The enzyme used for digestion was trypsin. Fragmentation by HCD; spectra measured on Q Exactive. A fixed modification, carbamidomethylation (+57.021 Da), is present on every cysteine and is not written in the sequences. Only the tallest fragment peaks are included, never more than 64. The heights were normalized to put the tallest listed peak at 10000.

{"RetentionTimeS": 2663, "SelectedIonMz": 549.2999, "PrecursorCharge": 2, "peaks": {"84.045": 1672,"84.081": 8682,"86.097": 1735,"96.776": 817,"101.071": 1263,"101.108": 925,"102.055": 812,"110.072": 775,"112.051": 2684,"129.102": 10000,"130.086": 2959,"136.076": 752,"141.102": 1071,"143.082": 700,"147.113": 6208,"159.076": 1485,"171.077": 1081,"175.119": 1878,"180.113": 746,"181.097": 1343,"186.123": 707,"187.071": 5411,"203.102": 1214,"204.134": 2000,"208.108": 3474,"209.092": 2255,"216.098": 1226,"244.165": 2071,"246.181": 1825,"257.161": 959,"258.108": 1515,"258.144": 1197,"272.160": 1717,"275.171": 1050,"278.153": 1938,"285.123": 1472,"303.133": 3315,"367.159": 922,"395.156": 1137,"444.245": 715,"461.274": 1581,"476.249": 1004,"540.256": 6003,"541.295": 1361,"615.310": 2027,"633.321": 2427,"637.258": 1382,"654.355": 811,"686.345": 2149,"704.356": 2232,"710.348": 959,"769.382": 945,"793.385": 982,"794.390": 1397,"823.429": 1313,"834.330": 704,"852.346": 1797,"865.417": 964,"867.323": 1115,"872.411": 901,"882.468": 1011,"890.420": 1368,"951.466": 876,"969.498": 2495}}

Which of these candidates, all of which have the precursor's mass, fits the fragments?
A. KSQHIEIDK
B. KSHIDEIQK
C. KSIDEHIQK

Option C, KSIDEHIQK. Matched b and y ion counts: 4 for A, 7 for B and 10 for C.

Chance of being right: 0.99
Matched peaks:
m/z 147.113: y1
m/z 275.171: y2
m/z 654.355: y5
m/z 769.382: y6
m/z 882.468: y7
m/z 969.498: y8
m/z 444.245: b4
m/z 710.348: b6
m/z 823.429: b7
m/z 476.249: b8++
m/z 129.102: y1-H2O
m/z 130.086: y1-NH3
m/z 257.161: y2-H2O
m/z 258.144: y2-NH3
m/z 101.108: a1
m/z 84.045: Imm-E-H2O
m/z 84.081: Imm-K-NH3
m/z 86.097: Imm-L/I
m/z 101.071: Imm-Q
m/z 102.055: Imm-E
m/z 110.072: Imm-H